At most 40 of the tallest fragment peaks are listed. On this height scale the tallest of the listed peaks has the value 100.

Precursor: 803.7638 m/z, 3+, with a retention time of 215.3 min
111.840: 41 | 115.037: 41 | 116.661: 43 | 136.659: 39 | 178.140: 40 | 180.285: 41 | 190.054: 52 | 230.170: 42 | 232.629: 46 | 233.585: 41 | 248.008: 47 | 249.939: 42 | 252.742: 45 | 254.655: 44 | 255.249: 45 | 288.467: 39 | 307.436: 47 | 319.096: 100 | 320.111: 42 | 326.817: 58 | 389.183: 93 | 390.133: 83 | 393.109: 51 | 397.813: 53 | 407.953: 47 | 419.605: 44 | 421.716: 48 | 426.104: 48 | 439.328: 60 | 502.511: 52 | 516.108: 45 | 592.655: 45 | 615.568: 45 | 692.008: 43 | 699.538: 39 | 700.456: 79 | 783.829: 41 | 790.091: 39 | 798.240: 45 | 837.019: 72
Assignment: [+42.0106]-M[+15.9949]EAVYALPYQLLVC[+57.0215]PNLK[+229.1629]
Confidence: 60%
Other candidates: none
Annotation: 190.05 is b1, 230.17 is whole tag, 319.10 is b2, 390.13 is b3, 700.46 is y4

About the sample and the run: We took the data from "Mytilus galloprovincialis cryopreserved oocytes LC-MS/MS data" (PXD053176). Organism of origin: Mytilus galloprovincialis. Recorded for this sample: material: oocytes; multiplexed conditions: seawater control, DMSO 1.5 M, ethylene glycol 1.5 M, each cryoprotectant with flash freezing or monitored slow freezing; fraction: 7. Proteolysis was carried out with trypsin. Which instrument? LTQ Orbitrap Elite.